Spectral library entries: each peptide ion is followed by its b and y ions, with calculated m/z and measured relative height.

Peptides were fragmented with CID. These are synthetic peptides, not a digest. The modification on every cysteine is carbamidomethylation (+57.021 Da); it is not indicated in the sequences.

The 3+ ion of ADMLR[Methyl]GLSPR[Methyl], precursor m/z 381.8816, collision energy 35
187.071 (140) b2
189.135 (30) y1
272.166 (10) y5 2+
286.187 (50) y2
301.160 (40) b5 2+
318.112 (30) b3
357.224 (110) y6 2+
373.219 (210) y3
413.767 (220) y7 2+
429.729 (50) b8 2+
431.196 (10) b4
479.287 (999) y8 2+
486.303 (20) y4
536.800 (190) y9 2+
543.325 (60) y5

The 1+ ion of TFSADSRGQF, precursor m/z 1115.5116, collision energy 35
507.267 (20) y4
522.219 (20) b5
594.299 (999) y5
709.326 (30) y6
765.353 (160) b7
780.363 (20) y7
822.374 (50) b8
867.396 (30) y8
950.433 (110) b9
1014.464 (20) y9

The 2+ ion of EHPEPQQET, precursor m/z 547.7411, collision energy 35
249.108 (80) y2
267.109 (60) b2
359.661 (40) b6 2+
364.162 (20) b3
377.167 (60) y3
423.691 (80) b7 2+
483.220 (50) y8 2+
488.212 (999) b8 2+
493.204 (120) b4
505.225 (40) y4
602.278 (110) y5
718.315 (80) b6
828.373 (90) y7
846.374 (150) b7
975.417 (70) b8

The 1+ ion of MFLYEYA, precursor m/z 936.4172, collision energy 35
279.116 (10) b2
392.200 (60) b3
545.224 (50) y4
555.264 (60) b4
658.308 (60) y5
684.306 (270) b5
805.377 (30) y6
847.370 (999) b6

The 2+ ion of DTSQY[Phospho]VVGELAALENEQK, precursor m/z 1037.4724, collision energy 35
404.214 (20) y3
432.173 (10) b4
518.257 (260) y4
572.796 (30) y10 2+
647.299 (679) y5
650.841 (10) y12 2+
675.202 (120) b5
700.375 (10) y13 2+
760.384 (709) y6
774.271 (250) b6
821.890 (20) y14 2+
831.421 (919) y7
873.339 (579) b7
885.919 (50) y15 2+
902.458 (729) y8
929.435 (140) y16 2+
930.360 (190) b8
979.959 (100) y17 2+
1015.542 (649) y9
1059.403 (240) b9
1144.584 (180) y10
1172.487 (470) b10
1201.606 (999) y11
1243.524 (529) b11
1300.674 (390) y12
1314.561 (430) b12
1399.743 (170) y13
1427.645 (490) b13
1556.688 (160) b14
1642.772 (50) y14
1670.731 (20) b15
1799.774 (20) b16
1927.832 (30) b17